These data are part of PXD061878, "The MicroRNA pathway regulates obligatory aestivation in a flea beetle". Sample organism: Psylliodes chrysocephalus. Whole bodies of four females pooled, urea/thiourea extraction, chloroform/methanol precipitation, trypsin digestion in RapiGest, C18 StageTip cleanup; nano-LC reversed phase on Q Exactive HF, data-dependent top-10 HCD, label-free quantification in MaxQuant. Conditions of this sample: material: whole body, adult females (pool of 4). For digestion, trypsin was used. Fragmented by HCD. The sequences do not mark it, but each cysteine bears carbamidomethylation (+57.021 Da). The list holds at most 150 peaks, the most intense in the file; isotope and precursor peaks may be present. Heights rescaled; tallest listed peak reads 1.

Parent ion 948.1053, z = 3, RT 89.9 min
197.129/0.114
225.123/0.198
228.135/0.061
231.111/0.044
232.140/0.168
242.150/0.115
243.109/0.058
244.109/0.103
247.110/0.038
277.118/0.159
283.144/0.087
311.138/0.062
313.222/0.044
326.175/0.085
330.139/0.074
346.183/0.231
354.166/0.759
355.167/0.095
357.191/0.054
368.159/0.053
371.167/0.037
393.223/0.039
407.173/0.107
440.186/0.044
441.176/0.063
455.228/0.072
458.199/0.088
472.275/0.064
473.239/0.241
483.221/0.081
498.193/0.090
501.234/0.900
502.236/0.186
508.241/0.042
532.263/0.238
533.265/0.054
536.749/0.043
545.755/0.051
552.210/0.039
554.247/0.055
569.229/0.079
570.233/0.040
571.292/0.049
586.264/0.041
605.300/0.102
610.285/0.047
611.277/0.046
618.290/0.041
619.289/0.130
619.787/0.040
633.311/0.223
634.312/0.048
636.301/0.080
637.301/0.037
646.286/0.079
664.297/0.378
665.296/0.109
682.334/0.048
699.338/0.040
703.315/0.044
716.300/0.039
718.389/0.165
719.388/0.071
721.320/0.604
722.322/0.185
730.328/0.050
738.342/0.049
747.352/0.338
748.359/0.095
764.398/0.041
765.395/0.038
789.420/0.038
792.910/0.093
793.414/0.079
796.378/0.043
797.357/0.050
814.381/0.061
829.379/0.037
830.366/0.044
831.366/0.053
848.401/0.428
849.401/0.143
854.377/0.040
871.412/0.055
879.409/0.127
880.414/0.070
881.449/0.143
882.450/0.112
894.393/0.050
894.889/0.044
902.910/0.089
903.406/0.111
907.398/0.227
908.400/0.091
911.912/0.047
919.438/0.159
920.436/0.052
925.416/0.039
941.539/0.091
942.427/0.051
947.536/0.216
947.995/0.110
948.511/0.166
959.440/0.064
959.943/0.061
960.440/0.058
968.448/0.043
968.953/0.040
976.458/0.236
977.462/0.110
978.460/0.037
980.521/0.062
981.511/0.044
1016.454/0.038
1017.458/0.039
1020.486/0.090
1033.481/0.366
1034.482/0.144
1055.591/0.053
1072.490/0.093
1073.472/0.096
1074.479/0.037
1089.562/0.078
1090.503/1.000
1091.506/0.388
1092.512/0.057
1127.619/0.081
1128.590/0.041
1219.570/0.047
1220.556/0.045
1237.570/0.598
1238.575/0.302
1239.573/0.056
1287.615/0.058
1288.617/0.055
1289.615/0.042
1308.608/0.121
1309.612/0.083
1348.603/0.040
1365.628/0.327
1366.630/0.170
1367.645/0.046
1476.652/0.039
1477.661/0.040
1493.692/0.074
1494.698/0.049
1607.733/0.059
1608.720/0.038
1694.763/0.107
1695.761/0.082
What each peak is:
| m/z | ion |
|---|---|
| 232.140 | y2 |
| 346.183 | y3 |
| 532.263 | y4 |
| 633.311 | y5 |
| 747.352 | y6 |
| 848.401 | y7 |
| 919.438 | y8 |
| 976.458 | y9 |
| 1033.481 | y10 |
| 1090.503 | y11 |
| 545.755 | y11^2 |
| 1237.570 | y12 |
| 619.289 | y12^2 |
| 1308.608 | y13 |
| 1365.628 | y14 |
| 1493.692 | y15 |
| 1607.733 | y16 |
| 1694.763 | y17 |
| 911.912 | y18^2 |
| 968.448 | y19^2 |
| 225.123 | b2 |
| 354.166 | b3 |
| 501.234 | b4 |
| 664.297 | b5 |
| 721.320 | b6 |
| 907.398 | b7 |
| 1020.486 | b8 |
| 730.328 | y6-17 |
| 831.366 | y7-17 |
| 959.440 | y9-17 |
| 1016.454 | y10-17 |
| 508.241 | y10-18^2 |
| 1072.490 | y11-18 |
| 1073.472 | y11-17 |
| 536.749 | y11-18^2 |
| 1219.570 | y12-18 |
| 610.285 | y12-18^2 |
| 1348.603 | y14-17 |
| 1476.652 | y15-17 |
| 738.342 | y15-18^2 |
| 902.910 | y18-18^2 |
| 903.406 | y18-17^2 |
| 483.221 | b4-18 |
| 646.286 | b5-18 |
| 703.315 | b6-18 |
| 197.129 | a2 |
| 326.175 | a3 |
| 473.239 | a4 |
| 636.301 | a5 |
| 879.409 | a7 |
| 942.427 | precursor-17^3 |
| 242.150 | int. LQ |
| 243.109 | int. NQ |
| 244.109 | int. GW |
| 277.118 | int. EF |
| 283.144 | int. FY-28 |
| 311.138 | int. FY |
| 330.139 | int. QSN |
| 357.191 | int. GWL |
| 368.159 | int. FYG |
| 371.167 | int. NQGA |
| 407.173 | int. YGW |
| 458.199 | int. QSNQ |
| 355.167 | b3 iso1 |
| 502.236 | b4 iso1 |
| 533.265 | y4 iso1 |
| 619.787 | y12^2 iso1 |
| 634.312 | y5 iso1 |
| 637.301 | a5 iso1 |
| 665.296 | b5 iso1 |
| 722.322 | b6 iso1 |
| 748.359 | y6 iso1 |
| 849.401 | y7 iso1 |
| 880.414 | a7 iso1 |
| 908.400 | b7 iso1 |
| 920.436 | y8 iso1 |
| 960.440 | y9-17 iso1 |
| 968.953 | y19^2 iso1 |
| 977.462 | y9 iso1 |
| 978.460 | y9 iso2 |
| 1017.458 | y10-17 iso1 |
| 1034.482 | y10 iso1 |
| 1074.479 | y11-17 iso1 |
| 1091.506 | y11 iso1 |
| 1092.512 | y11 iso2 |
| 1238.575 | y12 iso1 |
| 1239.573 | y12 iso2 |
| 1309.612 | y13 iso1 |
| 1366.630 | y14 iso1 |
| 1477.661 | y15-17 iso1 |
| 1494.698 | y15 iso1 |
| 1695.761 | y17 iso1 |
Top hit: (pyro)-QLEFYGWLQSNQGAFGGGATNTWNGR
Chance of being right: 0.99
Modified residues: cyclisation to pyroglutamate on the N-terminus
Monoisotopic mass: 2841.2895 Da
Bonds covered: 23 of 25
Protein: Glycoside hydrolase family protein 48 (PSYICH_LOCUS4914, A0A9P0CRY6)
Protein positions: 381-406
Taxon: Psylliodes chrysocephalus
Neutral mass: 2841.294 Da
Stretches of unproven order: Q1-L2, G25-R26